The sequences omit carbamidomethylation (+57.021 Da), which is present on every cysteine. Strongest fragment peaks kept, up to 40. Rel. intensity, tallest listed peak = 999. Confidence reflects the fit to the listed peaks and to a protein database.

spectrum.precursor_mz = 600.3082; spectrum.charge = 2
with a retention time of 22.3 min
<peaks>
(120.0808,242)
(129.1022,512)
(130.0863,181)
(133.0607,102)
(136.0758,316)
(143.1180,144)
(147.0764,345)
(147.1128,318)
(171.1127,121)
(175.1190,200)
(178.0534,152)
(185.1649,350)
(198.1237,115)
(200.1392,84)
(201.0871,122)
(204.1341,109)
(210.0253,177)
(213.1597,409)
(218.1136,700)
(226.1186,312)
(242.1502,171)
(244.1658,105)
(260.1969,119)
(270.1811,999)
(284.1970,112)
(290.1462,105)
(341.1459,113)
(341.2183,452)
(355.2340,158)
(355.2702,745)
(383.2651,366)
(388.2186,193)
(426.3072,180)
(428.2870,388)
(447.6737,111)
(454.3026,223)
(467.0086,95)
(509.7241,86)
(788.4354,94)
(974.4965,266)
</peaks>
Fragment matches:
129.1022  y_1-H2O
130.0863  y_1-NH3
147.1128  y_1
198.1237  a_2
226.1186  b_2
260.1969  y_2
341.1459  b_3
428.2870  y_4
788.4354  y_7
974.4965  y_9
Possible identities:
1. PQDASCLPALK | secure
Calculated mass: 1198.6016 Da | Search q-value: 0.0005 | From protein: Presequence protease, mitochondrial (PITRM1, Q5JRX3) | Position in protein: 551-561 | Species: Homo sapiens | Neutral mass: 1198.602 Da

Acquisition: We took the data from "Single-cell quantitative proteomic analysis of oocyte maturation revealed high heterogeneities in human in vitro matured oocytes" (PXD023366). Sample: Homo sapiens. Recorded for this sample: material: oocyte (single cell); time: germinal vesicle stage; treatment: none (immature). Proteolytic enzyme: trypsin. MS2 spectra: HCD, acquired on Q Exactive HF.